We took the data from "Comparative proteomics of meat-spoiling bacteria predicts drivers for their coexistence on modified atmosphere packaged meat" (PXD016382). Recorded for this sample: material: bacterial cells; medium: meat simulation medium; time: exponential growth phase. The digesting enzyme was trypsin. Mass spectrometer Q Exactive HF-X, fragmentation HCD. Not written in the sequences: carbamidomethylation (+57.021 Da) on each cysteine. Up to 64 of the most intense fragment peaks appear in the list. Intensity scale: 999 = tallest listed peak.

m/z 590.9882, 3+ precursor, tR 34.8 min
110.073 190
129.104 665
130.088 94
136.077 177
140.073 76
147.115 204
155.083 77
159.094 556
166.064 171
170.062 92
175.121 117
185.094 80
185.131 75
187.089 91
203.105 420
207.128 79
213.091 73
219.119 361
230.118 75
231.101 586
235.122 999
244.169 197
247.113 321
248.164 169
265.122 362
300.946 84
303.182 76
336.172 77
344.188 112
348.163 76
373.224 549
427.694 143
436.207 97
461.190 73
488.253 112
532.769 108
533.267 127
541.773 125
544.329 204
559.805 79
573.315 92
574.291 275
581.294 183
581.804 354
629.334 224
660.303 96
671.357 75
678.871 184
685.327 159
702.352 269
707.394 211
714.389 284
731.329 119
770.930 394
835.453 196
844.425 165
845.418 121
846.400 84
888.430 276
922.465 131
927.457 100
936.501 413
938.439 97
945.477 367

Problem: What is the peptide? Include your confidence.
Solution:
  TELAVSEEKLTHANTK 99%

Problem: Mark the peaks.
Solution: 110.073 (immonium H), 129.104 (y1-H2O), 130.088 (y1-NH3), 147.115 (y1), 203.105 (a2), 213.091 (b2-H2O), 231.101 (b2), 248.164 (y2), 344.188 (b3), 629.334 (y11²⁺), 671.357 (y6), 678.871 (y12²⁺), 714.389 (y13²⁺), 770.930 (y14²⁺), 835.453 (y15²⁺)
Probably mixed in: M[+15.9949]VTQYGIAGAR (2+), giving 175.121 (y1), 247.113 (b2), 303.182 (y3), 348.163 (b3), 544.329 (y6), 707.394 (y7), 936.501 (y9)